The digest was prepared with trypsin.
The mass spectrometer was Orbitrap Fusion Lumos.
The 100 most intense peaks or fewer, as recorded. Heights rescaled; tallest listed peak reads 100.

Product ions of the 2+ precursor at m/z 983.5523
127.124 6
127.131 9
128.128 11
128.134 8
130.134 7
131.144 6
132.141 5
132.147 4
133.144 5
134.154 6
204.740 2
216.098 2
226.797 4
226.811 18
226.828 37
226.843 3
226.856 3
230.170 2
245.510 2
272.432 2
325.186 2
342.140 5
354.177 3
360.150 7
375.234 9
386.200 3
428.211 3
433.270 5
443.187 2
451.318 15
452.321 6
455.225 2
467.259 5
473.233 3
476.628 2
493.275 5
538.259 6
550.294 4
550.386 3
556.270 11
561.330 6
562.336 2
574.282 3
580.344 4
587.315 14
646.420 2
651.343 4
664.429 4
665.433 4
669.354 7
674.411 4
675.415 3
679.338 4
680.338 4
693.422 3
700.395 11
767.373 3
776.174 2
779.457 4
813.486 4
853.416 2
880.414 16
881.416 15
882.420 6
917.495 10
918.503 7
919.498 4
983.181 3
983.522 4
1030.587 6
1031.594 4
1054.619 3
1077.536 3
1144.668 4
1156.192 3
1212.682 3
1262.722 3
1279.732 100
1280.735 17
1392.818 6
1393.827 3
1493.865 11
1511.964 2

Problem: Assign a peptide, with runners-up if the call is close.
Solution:
- SGSQLTIPQQLILPDTVR [0.99]

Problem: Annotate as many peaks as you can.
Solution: 375.234 y(3)+; 587.315 y(5)+; 700.395 y(6)+; 813.486 y(7)+; 1054.619 y(9)+; 1279.732 y(11)+; 1392.818 y(12)+; 1493.865 y(13)+; 360.150 b(4)+; 473.233 b(5)+; 574.282 b(6)+; 1262.722 y(11)-NH3+; 342.140 b(4)-H2O+; 455.225 b(5)-H2O+; 556.270 b(6)-H2O+; 669.354 b(7)-H2O+; 216.098 SQ internal; 354.177 PQQ internal; 386.200 GSQL internal; 467.259 IPQQ internal; 580.344 PQQLI internal; 127.124 reporter; 127.131 reporter; 128.128 reporter; 128.134 reporter; 130.134 reporter; 131.144 reporter; 132.141 reporter; 132.147 reporter; 133.144 reporter; 134.154 reporter; 1280.735 y(11)+ 13C; 1393.827 y(12)+ 13C

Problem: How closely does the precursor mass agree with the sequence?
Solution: A theoretical m/z of 983.5520 puts the error at +0.3 ppm.

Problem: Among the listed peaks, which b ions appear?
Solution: b4, b5 and b6.

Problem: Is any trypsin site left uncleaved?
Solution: No missed sites.